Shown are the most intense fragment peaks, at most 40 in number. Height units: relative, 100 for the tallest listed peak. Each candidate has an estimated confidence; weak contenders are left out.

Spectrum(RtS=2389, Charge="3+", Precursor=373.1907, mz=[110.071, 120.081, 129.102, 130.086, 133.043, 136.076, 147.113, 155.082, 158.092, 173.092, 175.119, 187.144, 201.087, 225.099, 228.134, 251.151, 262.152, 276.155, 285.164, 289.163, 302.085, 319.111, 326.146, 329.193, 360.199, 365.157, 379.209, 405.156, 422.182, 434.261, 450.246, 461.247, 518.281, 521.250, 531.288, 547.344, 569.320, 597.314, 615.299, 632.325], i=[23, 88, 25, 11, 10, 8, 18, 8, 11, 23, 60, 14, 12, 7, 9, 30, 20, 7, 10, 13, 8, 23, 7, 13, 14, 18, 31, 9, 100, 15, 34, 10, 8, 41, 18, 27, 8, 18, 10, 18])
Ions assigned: 175.119 (y1 +R), 262.152 (y2 +S), 422.182 (y3 +C(cam)), 521.250 (y4 +V), 251.151 (b2 +LH), 379.209 (b3 +Q), 450.246 (b4 +A), 597.314 (b5 +F), 158.092 (y1-NH3), 405.156 (y3-NH3), 326.146 (y5-NH3(2+)), 569.320 (a5), 110.071 (imm H), 120.081 (imm F), 133.043 (imm C(cam))
Best hit: LHQAFVC(cam)SR
Est. probability: 0.99
Modifications: carbamidomethylation on C7 | Calculated mass: 1116.5498 Da | Precursor mass error: +0.4 ppm | Explained intensity: 59% | Backbone bonds with an ion: 7 of 8 | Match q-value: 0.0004 | Stretches of unproven order: L1-H2

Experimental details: Digest: trypsin. Tandem mass spectra were obtained on Orbitrap Exploris 480 by means of HCD fragmentation.